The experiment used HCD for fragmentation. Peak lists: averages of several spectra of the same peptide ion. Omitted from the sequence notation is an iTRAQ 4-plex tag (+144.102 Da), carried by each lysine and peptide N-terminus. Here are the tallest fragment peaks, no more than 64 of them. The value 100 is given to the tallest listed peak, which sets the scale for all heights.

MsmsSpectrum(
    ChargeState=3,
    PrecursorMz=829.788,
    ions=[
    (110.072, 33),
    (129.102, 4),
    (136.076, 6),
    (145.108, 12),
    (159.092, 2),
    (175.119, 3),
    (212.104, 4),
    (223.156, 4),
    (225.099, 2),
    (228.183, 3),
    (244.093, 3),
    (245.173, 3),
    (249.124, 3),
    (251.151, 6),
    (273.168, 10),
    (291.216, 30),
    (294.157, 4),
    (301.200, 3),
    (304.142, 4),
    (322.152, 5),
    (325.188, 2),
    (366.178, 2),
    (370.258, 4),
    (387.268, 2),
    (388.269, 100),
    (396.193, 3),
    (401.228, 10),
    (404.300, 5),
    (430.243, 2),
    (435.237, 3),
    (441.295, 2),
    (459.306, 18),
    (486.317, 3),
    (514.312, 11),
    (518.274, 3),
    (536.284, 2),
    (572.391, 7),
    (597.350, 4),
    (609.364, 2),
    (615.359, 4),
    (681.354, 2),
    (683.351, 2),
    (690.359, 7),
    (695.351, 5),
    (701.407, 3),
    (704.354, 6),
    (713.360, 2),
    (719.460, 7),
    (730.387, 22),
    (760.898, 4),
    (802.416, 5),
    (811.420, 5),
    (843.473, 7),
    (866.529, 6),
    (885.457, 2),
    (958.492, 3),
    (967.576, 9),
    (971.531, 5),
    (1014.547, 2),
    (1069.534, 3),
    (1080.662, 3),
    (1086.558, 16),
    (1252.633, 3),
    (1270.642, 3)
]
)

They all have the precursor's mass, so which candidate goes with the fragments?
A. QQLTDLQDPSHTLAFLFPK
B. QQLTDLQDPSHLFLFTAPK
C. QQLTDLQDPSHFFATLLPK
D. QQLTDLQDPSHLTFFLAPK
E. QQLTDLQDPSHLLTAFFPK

D, which is QQLTDLQDPSHLTFFLAPK.

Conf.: 99%
Fragment ions: y1 291.216; y2 388.269; y3 459.306; y4 572.391; y5 719.460; y6 866.529; y7 967.576; y8 1080.662; y9²⁺ 609.364; y11²⁺ 701.407; b1 273.168; b2 401.228; b3 514.312; b4 615.359; b5 730.387; b6 843.473; b7 971.531; b8 1086.558; b10 1270.642; b11²⁺ 704.354; b12²⁺ 760.898; b13²⁺ 811.420; b15²⁺ 958.492; y2-H2O 370.258; y3-H2O 441.295; b4-H2O 597.350; b5-NH3 713.360; b8-NH3 1069.534; b10-H2O 1252.633; b11-H2O²⁺ 695.351; b13-H2O²⁺ 802.416; a1 245.173; a3 486.317; internal HL-CO 223.156; internal SH 225.099; internal QD 244.093; internal TF 249.124; internal HL 251.151; internal PSH-H2O 304.142; internal PSH 322.152; internal TFF 396.193; internal PSHL 435.237; internal PSHLT 536.284; internal PSHLTF 683.351; imm(H) 110.072; cleaved tag 145.108